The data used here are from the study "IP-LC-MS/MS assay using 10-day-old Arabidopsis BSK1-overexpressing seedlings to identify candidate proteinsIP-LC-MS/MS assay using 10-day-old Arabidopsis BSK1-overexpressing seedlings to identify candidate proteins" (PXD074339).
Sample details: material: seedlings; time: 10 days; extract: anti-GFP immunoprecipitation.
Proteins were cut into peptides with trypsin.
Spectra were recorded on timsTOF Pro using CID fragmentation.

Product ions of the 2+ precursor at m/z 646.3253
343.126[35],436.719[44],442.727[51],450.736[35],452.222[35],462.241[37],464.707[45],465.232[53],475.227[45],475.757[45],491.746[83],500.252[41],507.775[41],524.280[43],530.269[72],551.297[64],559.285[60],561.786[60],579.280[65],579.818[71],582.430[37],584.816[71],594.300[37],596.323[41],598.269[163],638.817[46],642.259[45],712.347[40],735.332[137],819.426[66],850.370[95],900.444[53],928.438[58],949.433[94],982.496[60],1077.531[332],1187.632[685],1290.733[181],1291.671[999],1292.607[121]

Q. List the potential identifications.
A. TIKVDHC[Carbamidomethyl]GAYK
Conf.: near certain

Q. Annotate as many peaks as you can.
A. 475.227 y8++; 491.746 b9++; 530.269 y9-H2O++; 598.269 y5+; 735.332 y6+; 850.370 y7+; 949.433 y8+; 982.496 b9+; 1077.531 y9+

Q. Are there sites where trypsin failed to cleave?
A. Yes; the enzyme missed 1, after K3.

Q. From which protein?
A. Zinc finger CCCH domain-containing protein 42 (At3g47120, Q9SD61), residues 106 to 116; the same sequence is also encoded elsewhere (other genes: 4).

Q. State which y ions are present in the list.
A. y5, y6, y7, y8 and y9.

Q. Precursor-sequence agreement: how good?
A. Calc. m/z 646.3268, error -2.3 ppm.